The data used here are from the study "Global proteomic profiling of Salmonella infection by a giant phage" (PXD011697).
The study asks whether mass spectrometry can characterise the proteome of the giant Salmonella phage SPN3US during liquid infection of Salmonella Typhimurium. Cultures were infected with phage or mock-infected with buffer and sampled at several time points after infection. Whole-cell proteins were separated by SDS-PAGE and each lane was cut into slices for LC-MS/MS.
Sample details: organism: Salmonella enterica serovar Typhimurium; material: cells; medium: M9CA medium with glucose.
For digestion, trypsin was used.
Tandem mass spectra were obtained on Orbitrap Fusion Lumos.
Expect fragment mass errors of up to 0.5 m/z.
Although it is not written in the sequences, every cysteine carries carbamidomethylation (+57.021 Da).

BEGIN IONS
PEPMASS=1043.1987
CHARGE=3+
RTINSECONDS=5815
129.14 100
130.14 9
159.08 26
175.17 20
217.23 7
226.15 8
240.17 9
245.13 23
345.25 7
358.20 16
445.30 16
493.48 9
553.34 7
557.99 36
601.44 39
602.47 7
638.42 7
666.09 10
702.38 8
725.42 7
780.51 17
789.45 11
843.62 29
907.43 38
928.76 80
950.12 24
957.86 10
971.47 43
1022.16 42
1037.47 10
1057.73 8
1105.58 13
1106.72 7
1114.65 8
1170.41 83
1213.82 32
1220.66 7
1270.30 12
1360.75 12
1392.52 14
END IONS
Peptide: SEKPM(+15.99)LSPQAELDLLETDERLDALLER
Probability: 99%
Other contenders: -
Mods: oxidation on M5 | Monoisotopic mass: 3126.5755 Da | Matched intensity: 64% | Bonds covered: 14 of 26 | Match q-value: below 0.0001
Marked peaks:
  175.17 y1
  217.23 b2
  345.25 b3
  493.48 y8²⁺
  557.99 y9²⁺
  601.44 y5
  602.47 y5 M+1
  666.09 y11²⁺
  702.38 b6
  780.51 y20³⁺
  789.45 b7
  843.62 y14²⁺
  928.76 y24³⁺
  950.12 b17²⁺
  957.86 y16²⁺
  971.47 y25³⁺
  1022.16 y17²⁺
  1037.47 parent-H2O³⁺
  1114.65 y9
  1170.41 y20²⁺
  1213.82 y21²⁺
  1270.30 y22²⁺
  1392.52 y24²⁺